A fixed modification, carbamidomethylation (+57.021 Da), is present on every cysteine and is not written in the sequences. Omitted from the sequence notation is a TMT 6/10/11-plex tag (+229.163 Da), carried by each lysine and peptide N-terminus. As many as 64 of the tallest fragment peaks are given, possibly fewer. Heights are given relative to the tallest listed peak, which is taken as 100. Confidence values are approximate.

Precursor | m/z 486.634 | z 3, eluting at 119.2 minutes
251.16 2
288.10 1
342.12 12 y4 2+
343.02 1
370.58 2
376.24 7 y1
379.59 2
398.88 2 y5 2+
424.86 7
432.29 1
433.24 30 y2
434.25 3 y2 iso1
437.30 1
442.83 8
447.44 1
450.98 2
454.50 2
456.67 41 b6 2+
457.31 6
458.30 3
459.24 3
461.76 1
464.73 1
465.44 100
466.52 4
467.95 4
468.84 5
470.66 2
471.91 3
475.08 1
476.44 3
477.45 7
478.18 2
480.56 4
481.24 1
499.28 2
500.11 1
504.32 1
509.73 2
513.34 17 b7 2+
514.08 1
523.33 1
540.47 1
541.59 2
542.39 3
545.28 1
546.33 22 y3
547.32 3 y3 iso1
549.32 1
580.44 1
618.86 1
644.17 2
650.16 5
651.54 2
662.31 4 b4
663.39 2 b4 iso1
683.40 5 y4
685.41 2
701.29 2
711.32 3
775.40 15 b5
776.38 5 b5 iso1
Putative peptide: M(+15.99)ATILHLGK 99%
Modified residues: oxidation on M1
Chemical formula: C60[13C]8H118N14[15N]2O16S
Theoretical neutral mass: 1456.8842 Da
Matched intensity: 43%
Cleavages seen: 5 of 8
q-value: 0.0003
From protein: Coatomer subunit beta (Copb1, P23514)
Position in protein: 589-597
Observed mass: 1456.880 Da
Specificity: one end was not made by the enzyme

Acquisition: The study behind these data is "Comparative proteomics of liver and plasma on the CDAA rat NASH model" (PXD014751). Organism of origin: Rattus norvegicus. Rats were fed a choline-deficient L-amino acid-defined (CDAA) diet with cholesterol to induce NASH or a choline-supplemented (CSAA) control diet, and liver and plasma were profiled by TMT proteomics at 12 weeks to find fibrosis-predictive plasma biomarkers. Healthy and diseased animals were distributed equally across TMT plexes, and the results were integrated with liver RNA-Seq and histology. Conditions of this sample: strain: Han Wistar (RjHan:WI); time: 12 weeks on diet; diet: CDAA and CSAA animals mixed in one TMT plex. The sample was digested using trypsin. Fragmentation by CID; spectra measured on Orbitrap Fusion Lumos. MS2 resolution: low (0.5 m/z tolerance).